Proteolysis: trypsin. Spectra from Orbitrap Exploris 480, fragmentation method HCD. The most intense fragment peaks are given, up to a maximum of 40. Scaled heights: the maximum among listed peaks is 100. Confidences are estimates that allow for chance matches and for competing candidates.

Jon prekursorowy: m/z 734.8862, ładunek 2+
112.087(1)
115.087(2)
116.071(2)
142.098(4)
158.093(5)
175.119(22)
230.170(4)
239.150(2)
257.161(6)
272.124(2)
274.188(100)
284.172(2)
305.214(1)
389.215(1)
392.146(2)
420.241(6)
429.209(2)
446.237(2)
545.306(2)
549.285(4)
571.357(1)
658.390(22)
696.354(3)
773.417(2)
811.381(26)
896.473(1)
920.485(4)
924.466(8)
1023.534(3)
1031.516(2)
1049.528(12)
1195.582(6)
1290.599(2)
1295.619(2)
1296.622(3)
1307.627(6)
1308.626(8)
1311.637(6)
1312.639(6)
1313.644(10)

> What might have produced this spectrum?
(tmtpro)-DEFDIVGDVR
Estimated probability: 0.99

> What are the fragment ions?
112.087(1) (immonium R-NH3)
115.087(2) (none)
116.071(2) (none)
142.098(4) (none)
158.093(5) (y(1)-NH3)
175.119(22) (y(1))
230.170(4) (none)
239.150(2) (none)
257.161(6) (y(2)-NH3)
272.124(2) (int(VGD))
274.188(100) (y(2))
284.172(2) (none)
305.214(1) (whole tag)
389.215(1) (y(3))
392.146(2) (int(EFD))
420.241(6) (b(1))
429.209(2) (y(4)-NH3)
446.237(2) (y(4))
545.306(2) (y(5))
549.285(4) (b(2))
571.357(1) (none)
658.390(22) (y(6))
696.354(3) (b(3))
773.417(2) (y(7))
811.381(26) (b(4))
896.473(1) (a(5))
920.485(4) (y(8))
924.466(8) (b(5))
1023.534(3) (b(6))
1031.516(2) (y(9)-H2O)
1049.528(12) (y(9))
1195.582(6) (b(8))
1290.599(2) (none)
1295.619(2) (none)
1296.622(3) (none)
1307.627(6) (none)
1308.626(8) (none)
1311.637(6) (none)
1312.639(6) (none)
1313.644(10) (none)

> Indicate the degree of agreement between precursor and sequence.
The theoretical value, m/z 734.8838, yields a relative error of +3.3 ppm.